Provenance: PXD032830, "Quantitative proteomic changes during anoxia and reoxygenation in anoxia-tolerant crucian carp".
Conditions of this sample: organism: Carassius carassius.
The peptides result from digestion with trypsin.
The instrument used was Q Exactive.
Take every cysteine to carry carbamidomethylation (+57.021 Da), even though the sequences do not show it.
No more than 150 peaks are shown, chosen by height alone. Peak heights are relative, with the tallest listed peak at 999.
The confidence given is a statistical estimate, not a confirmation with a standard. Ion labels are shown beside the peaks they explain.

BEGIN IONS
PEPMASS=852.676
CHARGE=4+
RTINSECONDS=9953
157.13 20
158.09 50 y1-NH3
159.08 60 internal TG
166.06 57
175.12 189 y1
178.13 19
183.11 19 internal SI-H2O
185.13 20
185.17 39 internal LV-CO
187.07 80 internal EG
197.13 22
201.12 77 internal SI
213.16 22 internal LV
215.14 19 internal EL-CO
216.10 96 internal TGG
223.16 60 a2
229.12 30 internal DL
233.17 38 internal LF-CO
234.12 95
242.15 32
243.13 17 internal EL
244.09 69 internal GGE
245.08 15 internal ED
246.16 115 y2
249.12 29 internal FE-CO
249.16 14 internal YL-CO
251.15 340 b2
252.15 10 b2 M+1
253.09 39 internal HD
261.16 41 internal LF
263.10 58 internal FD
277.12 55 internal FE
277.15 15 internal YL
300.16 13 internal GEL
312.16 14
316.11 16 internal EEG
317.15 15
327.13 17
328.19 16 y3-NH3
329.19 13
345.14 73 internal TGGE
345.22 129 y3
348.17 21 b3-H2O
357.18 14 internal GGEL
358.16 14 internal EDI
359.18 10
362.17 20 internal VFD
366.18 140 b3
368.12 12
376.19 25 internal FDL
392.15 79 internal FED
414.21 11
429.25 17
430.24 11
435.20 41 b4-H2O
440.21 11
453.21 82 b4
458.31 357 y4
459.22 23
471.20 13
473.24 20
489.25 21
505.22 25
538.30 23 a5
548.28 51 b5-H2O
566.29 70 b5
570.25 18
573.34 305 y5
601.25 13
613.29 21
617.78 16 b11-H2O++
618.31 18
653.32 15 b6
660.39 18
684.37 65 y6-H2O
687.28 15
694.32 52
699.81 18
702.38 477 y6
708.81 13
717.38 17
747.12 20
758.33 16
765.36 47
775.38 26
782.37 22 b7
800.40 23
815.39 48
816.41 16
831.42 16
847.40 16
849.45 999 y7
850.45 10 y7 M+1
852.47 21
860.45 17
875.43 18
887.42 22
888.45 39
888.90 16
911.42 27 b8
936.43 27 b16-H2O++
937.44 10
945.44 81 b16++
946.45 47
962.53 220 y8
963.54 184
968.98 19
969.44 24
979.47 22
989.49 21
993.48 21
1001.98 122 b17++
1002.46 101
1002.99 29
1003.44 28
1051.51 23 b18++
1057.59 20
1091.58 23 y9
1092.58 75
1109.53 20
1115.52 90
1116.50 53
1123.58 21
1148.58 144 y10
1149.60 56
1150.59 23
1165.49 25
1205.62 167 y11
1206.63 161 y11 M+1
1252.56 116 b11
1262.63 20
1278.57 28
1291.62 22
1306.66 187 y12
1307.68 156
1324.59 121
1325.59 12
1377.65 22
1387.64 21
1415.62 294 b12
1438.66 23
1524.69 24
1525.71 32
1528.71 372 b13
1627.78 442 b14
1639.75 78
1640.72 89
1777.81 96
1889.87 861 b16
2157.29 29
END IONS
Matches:
1. LHDSISEEGFHYLVFDLVTGGELFEDIVAR (likely, 70%)
2. LHDSISEEGFHYLVFDLVTGGELFEDLVAR (long shot, 30%)
Mass alone cannot separate the I and L versions.
Precursor neutral mass: 3406.675 Da